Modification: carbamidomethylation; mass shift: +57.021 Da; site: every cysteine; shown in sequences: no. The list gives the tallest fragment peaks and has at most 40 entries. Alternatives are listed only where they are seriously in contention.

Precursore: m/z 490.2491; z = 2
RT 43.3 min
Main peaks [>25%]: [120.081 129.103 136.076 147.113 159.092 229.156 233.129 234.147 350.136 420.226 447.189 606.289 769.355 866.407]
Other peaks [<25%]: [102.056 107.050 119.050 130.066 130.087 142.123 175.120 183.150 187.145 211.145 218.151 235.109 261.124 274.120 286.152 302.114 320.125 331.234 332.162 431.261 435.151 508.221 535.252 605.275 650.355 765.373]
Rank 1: LPYADWSK
Estimated probability: 0.99
Lower-ranked matches: none found
Mods: none; Molecular formula: C47H66N10O13; Theoretical neutral mass: 978.4811 Da; Mass error: +2.6 ppm; Cleavages seen: 7 of 7; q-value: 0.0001; Protein match: Sulfatase-modifying factor enzyme-like domain-containing protein (HMPREF9195_00702, A0AA87NV59); Measured neutral mass: 978.484 Da; Stretches of unproven order: none
Ions assigned: immonium Y = 136.076, y6 = 769.355, internal PY-CO = 233.129, y5 = 606.289, y1-H2O = 129.103, y7 = 866.407, immonium W = 159.092, y3 = 420.226, y2 = 234.147, y1 = 147.113, internal PYAD = 447.189, internal YAD = 350.136, y1-NH3 = 130.087, internal PY = 261.124, a2 = 183.150, y4 = 535.252, internal PYA = 332.162, internal YA = 235.109, internal WS = 274.120, b2 = 211.145, internal DW = 302.114

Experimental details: Recorded for this sample: material: cell pellet. The enzyme used for digestion was trypsin. Source instrument: Q Exactive.